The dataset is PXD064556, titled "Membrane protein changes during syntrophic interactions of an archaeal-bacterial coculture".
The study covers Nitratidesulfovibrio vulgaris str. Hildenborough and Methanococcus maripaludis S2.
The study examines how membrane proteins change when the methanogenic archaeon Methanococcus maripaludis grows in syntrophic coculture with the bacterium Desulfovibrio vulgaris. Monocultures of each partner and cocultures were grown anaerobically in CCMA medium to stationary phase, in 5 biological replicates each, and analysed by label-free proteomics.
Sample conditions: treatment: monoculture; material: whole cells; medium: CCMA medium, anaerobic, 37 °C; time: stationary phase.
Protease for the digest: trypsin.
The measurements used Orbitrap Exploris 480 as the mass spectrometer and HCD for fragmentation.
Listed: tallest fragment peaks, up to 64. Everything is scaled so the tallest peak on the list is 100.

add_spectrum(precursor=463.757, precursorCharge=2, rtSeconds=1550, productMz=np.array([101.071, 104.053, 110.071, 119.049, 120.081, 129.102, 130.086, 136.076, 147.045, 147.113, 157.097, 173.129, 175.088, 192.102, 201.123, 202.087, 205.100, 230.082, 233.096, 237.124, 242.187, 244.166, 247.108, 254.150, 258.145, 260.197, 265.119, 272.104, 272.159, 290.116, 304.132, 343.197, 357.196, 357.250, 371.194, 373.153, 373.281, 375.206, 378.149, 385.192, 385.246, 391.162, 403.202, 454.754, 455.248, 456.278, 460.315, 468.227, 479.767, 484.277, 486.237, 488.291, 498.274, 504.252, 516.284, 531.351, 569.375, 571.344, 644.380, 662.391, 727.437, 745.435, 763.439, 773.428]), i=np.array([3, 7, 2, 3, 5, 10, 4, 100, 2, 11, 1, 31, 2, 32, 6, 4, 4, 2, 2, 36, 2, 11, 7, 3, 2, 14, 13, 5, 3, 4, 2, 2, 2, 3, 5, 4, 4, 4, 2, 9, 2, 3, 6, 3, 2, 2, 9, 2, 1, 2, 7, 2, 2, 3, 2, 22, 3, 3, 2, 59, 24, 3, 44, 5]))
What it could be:
* YTMASIIK - 0.99
PTMs: none | Calculated monoisotopic mass: 925.4943 Da | Share of listed intensity explained: 66% | Bonds covered: 7 of 7 | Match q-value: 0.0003 | Neutral mass: 925.499 Da | Order not shown by the fragments: none
Labelled peaks:
- 104.05: immonium M
- 129.10: y1-H2O
- 130.09: y1-NH3
- 136.08: immonium Y
- 147.11: y1
- 205.10: internal-TM-CO
- 233.10: internal-TM
- 237.12: a2
- 242.19: y2-H2O
- 247.11: b2-H2O
- 254.15: internal-ASI-H2O
- 260.20: y2
- 265.12: b2
- 272.16: internal-ASI
- 290.12: internal-MAS
- 304.13: internal-TMA
- 373.28: y3
- 378.15: b3-H2O
- 385.25: internal-ASII
- 391.16: internal-TMAS
- 403.20: internal-MASI
- 454.75: parent-H2O++
- 460.32: y4
- 531.35: y5
- 644.38: y6-H2O
- 662.39: y6
- 745.44: y7-H2O
- 763.44: y7
Looks chimeric with: SLGVDVLPK, charge 2, m/z 464.28; its peaks: b2 201.12, y2 244.17, b3 258.15, y3 357.25, y5 571.34, y7 727.44